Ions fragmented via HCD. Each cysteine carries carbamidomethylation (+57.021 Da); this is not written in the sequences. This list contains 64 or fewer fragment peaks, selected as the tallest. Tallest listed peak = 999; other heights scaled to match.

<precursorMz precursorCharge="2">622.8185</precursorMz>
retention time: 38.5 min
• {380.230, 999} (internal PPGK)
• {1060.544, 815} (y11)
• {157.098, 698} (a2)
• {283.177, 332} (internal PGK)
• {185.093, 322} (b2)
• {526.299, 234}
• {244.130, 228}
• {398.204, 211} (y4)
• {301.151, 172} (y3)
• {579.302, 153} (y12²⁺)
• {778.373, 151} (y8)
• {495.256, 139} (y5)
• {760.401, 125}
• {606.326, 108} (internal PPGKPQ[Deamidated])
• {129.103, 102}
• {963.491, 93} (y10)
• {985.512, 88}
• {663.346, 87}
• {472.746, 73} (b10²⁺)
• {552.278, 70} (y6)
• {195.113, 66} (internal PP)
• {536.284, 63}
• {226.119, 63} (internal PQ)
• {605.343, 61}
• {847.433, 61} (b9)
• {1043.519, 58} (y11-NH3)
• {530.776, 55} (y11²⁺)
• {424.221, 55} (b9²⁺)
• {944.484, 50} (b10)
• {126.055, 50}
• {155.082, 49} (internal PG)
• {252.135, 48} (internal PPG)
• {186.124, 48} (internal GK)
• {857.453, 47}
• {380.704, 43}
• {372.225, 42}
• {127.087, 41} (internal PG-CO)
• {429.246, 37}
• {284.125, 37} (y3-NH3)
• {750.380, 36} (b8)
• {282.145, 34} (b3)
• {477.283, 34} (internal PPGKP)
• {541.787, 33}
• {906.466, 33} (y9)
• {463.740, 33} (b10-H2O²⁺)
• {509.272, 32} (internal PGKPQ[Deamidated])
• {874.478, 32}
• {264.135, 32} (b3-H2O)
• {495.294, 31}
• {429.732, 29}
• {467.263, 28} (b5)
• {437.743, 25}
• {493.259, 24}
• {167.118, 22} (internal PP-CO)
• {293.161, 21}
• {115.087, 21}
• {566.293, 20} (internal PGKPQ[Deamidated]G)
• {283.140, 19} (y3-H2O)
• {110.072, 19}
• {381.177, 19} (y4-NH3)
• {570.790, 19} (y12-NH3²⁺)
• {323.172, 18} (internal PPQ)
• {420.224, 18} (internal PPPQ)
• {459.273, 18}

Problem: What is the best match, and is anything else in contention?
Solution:
- SPPGKPQ[Deamidated]GPPPQG - very high, 99%

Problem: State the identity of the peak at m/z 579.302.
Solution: The peak at m/z 579.302 is assigned to y12²⁺, which represents the last 12 residues (PPGKPQGPPPQG), charge 2+.